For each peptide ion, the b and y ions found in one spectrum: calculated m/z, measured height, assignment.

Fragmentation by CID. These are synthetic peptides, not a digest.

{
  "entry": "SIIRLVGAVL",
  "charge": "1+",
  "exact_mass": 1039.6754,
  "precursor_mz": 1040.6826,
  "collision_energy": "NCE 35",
  "msms": [[314.207, 3, "b3"], [458.297, 1, "y5"], [470.309, 36, "b4"], [571.381, 1, "y6"], [583.393, 12, "b5"], [682.461, 14, "b6"], [727.482, 13, "y7"], [739.482, 15, "b7"], [810.520, 55, "b8"], [840.567, 21, "y8"], [909.588, 100, "b9"], [953.651, 11, "y9"]]
}

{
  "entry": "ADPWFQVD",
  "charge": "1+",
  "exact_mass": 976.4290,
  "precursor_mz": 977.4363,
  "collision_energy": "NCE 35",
  "msms": [[361.172, 1, "y3"], [470.203, 2, "b4"], [508.240, 4, "y4"], [617.272, 18, "b5"], [745.330, 33, "b6"], [791.372, 40, "y6"], [844.399, 100, "b7"]]
}

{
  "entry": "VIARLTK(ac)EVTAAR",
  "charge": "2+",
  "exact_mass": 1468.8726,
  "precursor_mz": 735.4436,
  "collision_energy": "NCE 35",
  "msms": [[213.160, 2, "b2"], [246.156, 4, "y2"], [284.197, 5, "b3"], [317.193, 7, "y3"], [323.680, 6, "y6++"], [327.719, 2, "b6++"], [408.732, 2, "y7++"], [412.771, 7, "b7++"], [418.241, 17, "y4"], [440.298, 23, "b4"], [459.256, 3, "y8++"], [477.293, 10, "b8++"], [515.798, 2, "y9++"], [517.309, 81, "y5"], [526.827, 8, "b9++"], [553.382, 9, "b5"], [577.351, 15, "b10++"], [593.849, 13, "y10++"], [612.869, 8, "b11++"], [629.367, 19, "y11++"], [646.352, 31, "y6"], [648.388, 6, "b12++"], [654.430, 13, "b6"], [685.909, 6, "y12++"], [816.457, 40, "y7"], [824.535, 25, "b7"], [917.505, 68, "y8"], [953.578, 100, "b8"], [1030.589, 84, "y9"], [1052.646, 40, "b9"], [1153.694, 28, "b10"], [1224.731, 28, "b11"], [1295.768, 93, "b12"]]
}

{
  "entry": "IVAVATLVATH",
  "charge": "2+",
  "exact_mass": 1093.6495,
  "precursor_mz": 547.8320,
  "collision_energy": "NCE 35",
  "msms": [[213.160, 23, "b2"], [257.124, 5, "y2"], [270.661, 2, "y5++"], [284.197, 20, "b3"], [328.162, 16, "y3"], [356.703, 3, "y7++"], [383.265, 18, "b4"], [427.230, 31, "y4"], [441.756, 5, "y9++"], [454.302, 19, "b5"], [491.290, 16, "y10++"], [540.314, 9, "y5"], [555.350, 3, "b6"], [641.362, 36, "y6"], [668.434, 19, "b7"], [712.399, 55, "y7"], [767.503, 15, "b8"], [811.467, 20, "y8"], [838.540, 7, "b9"], [882.504, 100, "y9"], [939.587, 2, "b10"], [981.573, 5, "y10"]]
}

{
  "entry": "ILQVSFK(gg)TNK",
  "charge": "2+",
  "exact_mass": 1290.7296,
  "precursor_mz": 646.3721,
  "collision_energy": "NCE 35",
  "msms": [[227.175, 12, "b2"], [261.156, 4, "y2"], [355.234, 44, "b3"], [362.203, 20, "y3"], [376.208, 2, "y5++"], [419.725, 3, "y6++"], [454.302, 19, "b4"], [516.298, 3, "b8++"], [533.288, 47, "y8++"], [541.334, 8, "b5"], [573.319, 2, "b9++"], [589.830, 31, "y9++"], [604.341, 23, "y4"], [688.403, 5, "b6"], [751.410, 38, "y5"], [838.442, 100, "y6"], [930.541, 18, "b7"], [937.510, 65, "y7"], [1031.588, 7, "b8"], [1065.569, 30, "y8"], [1145.631, 5, "b9"], [1178.653, 1, "y9"]]
}

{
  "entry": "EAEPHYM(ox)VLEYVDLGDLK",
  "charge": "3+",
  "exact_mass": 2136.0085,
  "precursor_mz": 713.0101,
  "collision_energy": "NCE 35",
  "msms": [[260.197, 9, "y2"], [330.130, 2, "b3"], [364.156, 1, "b6++"], [375.224, 15, "y3"], [380.216, 3, "y7++"], [432.245, 36, "y4"], [461.748, 21, "y8++"], [487.208, 5, "b8++"], [526.269, 6, "y9++"], [543.750, 12, "b9++"], [545.329, 25, "y5"], [564.241, 2, "b5"], [582.811, 13, "y10++"], [608.271, 33, "b10++"], [632.345, 4, "y11++"], [660.356, 100, "y6"], [689.803, 48, "b11++"], [705.863, 1, "y12++"], [739.337, 22, "b12++"], [759.425, 68, "y7"], [787.395, 7, "y13++"], [796.851, 15, "b13++"], [853.393, 18, "b14++"], [855.924, 22, "y14++"], [874.340, 6, "b7"], [881.903, 15, "b15++"], [904.450, 25, "y15++"], [922.488, 72, "y8"], [939.417, 11, "b16++"], [968.972, 12, "y16++"], [973.408, 8, "b8"], [995.959, 10, "b17++"], [1051.531, 60, "y9"], [1086.492, 7, "b9"], [1164.615, 5, "y10"], [1215.535, 6, "b10"]]
}

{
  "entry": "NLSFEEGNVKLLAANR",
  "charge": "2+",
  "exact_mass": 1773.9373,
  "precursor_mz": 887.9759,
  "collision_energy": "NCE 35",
  "msms": [[289.162, 9, "y2"], [315.166, 1, "b3"], [360.199, 43, "y3"], [431.236, 95, "y4"], [442.787, 3, "y8++"], [462.235, 1, "b4"], [499.809, 2, "y9++"], [528.320, 5, "y10++"], [544.320, 78, "y5"], [559.777, 3, "b10++"], [591.277, 2, "b5"], [592.841, 2, "y11++"], [616.320, 2, "b11++"], [657.404, 100, "y6"], [672.862, 8, "b12++"], [708.380, 2, "b13++"], [720.320, 2, "b6"], [730.896, 8, "y13++"], [743.899, 3, "b14++"], [774.412, 5, "y14++"], [777.341, 9, "b7"], [785.499, 6, "y7"], [800.920, 4, "b15++"], [830.954, 56, "y15++"], [990.453, 2, "b9"], [998.611, 33, "y9"], [1055.632, 3, "y10"], [1118.548, 32, "b10"], [1184.675, 1, "y11"], [1231.632, 26, "b11"], [1344.716, 51, "b12"], [1415.753, 29, "b13"], [1486.790, 13, "b14"], [1600.833, 6, "b15"]]
}

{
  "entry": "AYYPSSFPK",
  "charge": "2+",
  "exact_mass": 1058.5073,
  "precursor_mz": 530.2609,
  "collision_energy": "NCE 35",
  "msms": [[235.108, 29, "b2"], [244.166, 2, "y2"], [331.679, 2, "y6++"], [398.171, 38, "b3"], [413.211, 56, "y7++"], [478.266, 1, "y4"], [495.224, 4, "b4"], [565.298, 2, "y5"], [662.351, 100, "y6"], [816.356, 3, "b7"], [825.414, 62, "y7"], [913.409, 3, "b8"]]
}

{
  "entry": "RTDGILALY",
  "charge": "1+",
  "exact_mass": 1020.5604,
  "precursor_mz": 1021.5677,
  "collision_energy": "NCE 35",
  "msms": [[373.183, 100, "b3"], [430.204, 6, "b4"], [543.289, 6, "b5"], [656.373, 14, "b6"], [727.410, 34, "b7"], [840.494, 62, "b8"]]
}

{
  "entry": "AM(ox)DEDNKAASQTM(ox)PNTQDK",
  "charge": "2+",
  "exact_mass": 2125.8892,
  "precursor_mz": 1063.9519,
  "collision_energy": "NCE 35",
  "msms": [[578.176, 14, "b5"], [702.342, 100, "y6"], [775.367, 36, "y14++"], [820.314, 14, "b7"], [832.881, 14, "y15++"], [849.377, 14, "y7"], [891.351, 21, "b8"], [897.402, 43, "y16++"], [950.425, 29, "y8"], [954.916, 14, "y17++"], [962.388, 43, "b9"], [990.899, 43, "b18++"], [1049.420, 7, "b10"], [1165.515, 50, "y10"], [1177.479, 14, "b11"], [1236.552, 43, "y11"], [1278.527, 14, "b12"], [1307.590, 57, "y12"], [1425.562, 71, "b13"], [1435.685, 7, "y13"], [1549.728, 29, "y14"], [1636.658, 7, "b15"]]
}

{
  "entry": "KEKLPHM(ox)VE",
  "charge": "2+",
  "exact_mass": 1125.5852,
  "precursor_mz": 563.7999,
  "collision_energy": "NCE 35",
  "msms": [[247.129, 9, "y2"], [258.145, 4, "b2"], [371.184, 11, "y6++"], [386.240, 7, "b3"], [394.164, 9, "y3"], [440.739, 18, "b7++"], [490.273, 100, "b8++"], [499.324, 57, "b4"], [499.752, 18, "y8++"], [531.223, 6, "y4"], [596.377, 4, "b5"], [628.276, 75, "y5"], [733.436, 12, "b6"], [741.360, 15, "y6"], [869.455, 15, "y7"], [880.471, 5, "b7"], [979.539, 5, "b8"], [998.498, 26, "y8"]]
}